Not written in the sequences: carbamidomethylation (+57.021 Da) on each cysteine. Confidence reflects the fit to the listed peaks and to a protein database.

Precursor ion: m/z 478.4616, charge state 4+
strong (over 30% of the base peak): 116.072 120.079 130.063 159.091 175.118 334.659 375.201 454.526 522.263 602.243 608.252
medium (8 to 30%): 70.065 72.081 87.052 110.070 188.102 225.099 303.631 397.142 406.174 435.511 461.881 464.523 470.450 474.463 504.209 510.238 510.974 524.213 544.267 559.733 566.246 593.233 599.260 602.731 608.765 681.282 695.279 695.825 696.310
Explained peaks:
175.12	y1 +R
375.20	y3 +AE
188.10	y3++
522.26	y4 +F
524.21	y8++
559.73	y9++ +A
608.25	y10++ +P
225.10	b2 +SH
397.14	b4 +GD
510.24	b5 +L
696.31	b6 +W
602.24	b11++
695.28	b12++ +W
599.26	y10-H2O++
593.23	b11-H2O++
70.07	imm(P)
72.08	imm(V)
110.07	imm(H)
120.08	imm(F)
159.09	imm(W)
Potential peptides:
#1 SHGDLWPAVSDWFAER plus a potassium ion in place of a proton (+37.956 Da), site not determined	good
From protein: Poly(3-hydroxyalkanoate) polymerase subunit PhaC (phaC, I3R9Z4) | Protein positions: 343-358 | Organism: Haloferax mediterranei | Observed mass: 1909.817 Da

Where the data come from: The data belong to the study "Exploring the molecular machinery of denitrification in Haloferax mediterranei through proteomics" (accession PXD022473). Species of origin: Haloferax mediterranei ATCC 33500. Sample conditions: strain: R-4 (ATCC 33500); material: membrane fraction (detergent micelles); genotype: wild type; treatment: anaerobic with 50 mM nitrate (denitrifying); time: 6 days anaerobic incubation; medium: 20% salt water with 0.5% yeast extract; extract: Triton X-100 solubilised membrane proteins; method: reversed-phase peptide LC, positive ESI QTOF, Auto MS/MS. Enzyme used for proteolysis: trypsin. The fragments were produced by CID.